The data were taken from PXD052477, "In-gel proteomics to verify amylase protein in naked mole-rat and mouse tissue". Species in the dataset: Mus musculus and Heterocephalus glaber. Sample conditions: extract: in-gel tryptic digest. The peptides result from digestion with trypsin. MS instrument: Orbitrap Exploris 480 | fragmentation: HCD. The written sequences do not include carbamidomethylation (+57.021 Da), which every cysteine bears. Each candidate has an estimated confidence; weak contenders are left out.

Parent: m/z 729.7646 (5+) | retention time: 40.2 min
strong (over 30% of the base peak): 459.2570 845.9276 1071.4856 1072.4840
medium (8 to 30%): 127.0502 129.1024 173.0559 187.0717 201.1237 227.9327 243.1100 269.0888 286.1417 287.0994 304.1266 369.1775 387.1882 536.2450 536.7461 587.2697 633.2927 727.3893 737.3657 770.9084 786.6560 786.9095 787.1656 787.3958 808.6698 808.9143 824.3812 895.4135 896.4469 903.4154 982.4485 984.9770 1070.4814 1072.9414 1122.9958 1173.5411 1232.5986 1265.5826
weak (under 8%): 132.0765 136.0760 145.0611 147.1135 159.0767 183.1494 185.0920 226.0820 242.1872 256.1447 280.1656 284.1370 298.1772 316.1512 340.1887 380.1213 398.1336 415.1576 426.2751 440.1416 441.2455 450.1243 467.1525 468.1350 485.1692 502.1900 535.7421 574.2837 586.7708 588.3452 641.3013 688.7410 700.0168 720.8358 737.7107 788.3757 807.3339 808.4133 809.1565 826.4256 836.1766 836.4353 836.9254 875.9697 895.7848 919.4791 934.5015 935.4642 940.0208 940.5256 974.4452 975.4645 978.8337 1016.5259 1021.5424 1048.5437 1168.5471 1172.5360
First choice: GDNQSPIELHTKDIKYDPSLKPWSASYDPGSAK
Confidence: very strong, 99%
Other possibilities: none found
Modified residues: none | Molecular formula: C162H246N42O54 | Monoisotopic mass: 3643.7795 Da | Mass error: +2.0 ppm | Matched intensity: 35% | Bond coverage: 15 of 32 | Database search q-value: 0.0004 | Neutral mass: 3643.787 Da | Order not fixed by the main ion series: G1-D2, P6-K15, Y16-D17, P18-K21, P29-A32
Matched peaks: 129.1024 = y1-H2O | 136.0760 = imm. Y | 145.0611 = a2 | 147.1135 = y1 | 173.0559 = b2 | 201.1237 = y2-NH3 | 269.0888 = b3-H2O | 280.1656 = internal SPI-H2O | 287.0994 = b3 | 298.1772 = internal SPI | 340.1887 = internal PIE | 369.1775 = y7++ | 398.1336 = b4-NH3 | 415.1576 = b4 | 426.2751 = internal PSLK | 441.2455 = y5-H2O | 459.2570 = y5 | 485.1692 = b5-NH3 | 502.1900 = b5 | 574.2837 = y6 | 633.2927 = y12++ | 824.3812 = y8 | 826.4256 = b22+++ | 836.9254 = y16-H2O++ | 845.9276 = y16++ | 895.4135 = y9 | 982.4485 = y10 | 984.9770 = y18++ | 1048.5437 = y28+++ | 1265.5826 = y12